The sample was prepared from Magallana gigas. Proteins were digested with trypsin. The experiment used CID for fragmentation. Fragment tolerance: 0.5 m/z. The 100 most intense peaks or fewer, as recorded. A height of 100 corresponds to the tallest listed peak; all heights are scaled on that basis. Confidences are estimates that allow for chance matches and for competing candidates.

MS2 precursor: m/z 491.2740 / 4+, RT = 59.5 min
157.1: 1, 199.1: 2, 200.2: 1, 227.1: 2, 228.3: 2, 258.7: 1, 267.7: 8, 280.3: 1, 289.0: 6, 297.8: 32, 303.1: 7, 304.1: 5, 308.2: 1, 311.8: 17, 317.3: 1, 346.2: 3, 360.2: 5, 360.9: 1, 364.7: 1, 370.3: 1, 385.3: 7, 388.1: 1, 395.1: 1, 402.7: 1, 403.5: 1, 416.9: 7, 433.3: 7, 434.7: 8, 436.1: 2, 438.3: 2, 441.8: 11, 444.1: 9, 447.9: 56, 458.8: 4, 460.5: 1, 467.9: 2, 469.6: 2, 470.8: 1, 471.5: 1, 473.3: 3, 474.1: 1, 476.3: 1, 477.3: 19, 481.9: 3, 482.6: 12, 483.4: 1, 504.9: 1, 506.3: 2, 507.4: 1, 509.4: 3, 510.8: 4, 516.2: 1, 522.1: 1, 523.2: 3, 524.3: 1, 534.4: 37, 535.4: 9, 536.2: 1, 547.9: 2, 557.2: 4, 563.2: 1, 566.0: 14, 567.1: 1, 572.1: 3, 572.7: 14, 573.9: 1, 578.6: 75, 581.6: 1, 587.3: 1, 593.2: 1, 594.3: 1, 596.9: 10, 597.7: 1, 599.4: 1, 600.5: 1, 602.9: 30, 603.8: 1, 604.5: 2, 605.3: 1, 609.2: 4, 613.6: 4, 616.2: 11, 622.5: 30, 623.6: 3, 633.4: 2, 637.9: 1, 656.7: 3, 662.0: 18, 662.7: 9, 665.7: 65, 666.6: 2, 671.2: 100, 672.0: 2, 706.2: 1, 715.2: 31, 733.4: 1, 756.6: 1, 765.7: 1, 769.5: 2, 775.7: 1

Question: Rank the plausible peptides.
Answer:
* GVTHNIPLLRDIVTEER (0.99)

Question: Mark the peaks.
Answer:
y3	433.3
y4	534.4
y4 2+	267.7
y9 2+	566.0
y11 2+	671.2
y11 3+	447.9
y15 3+	602.9
b6 2+	311.8
b8 2+	416.9
b11 2+	609.2
b12 2+	665.7
b12 3+	444.1
b13 2+	715.2
b13 3+	477.3
y11-H2O 2+	662.0
b16 3+ or y15-H2O 3+	596.9
b6 or y10 2+	622.5
y4 M+1	535.4

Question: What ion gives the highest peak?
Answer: m/z 671.2 is assigned as y11 2+, that is, the last 11 residues (PLLRDIVTEER), charge 2+.

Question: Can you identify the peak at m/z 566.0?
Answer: The ion at m/z 566.0 is y9 2+, corresponding to the last 9 residues (LRDIVTEER), charge 2+.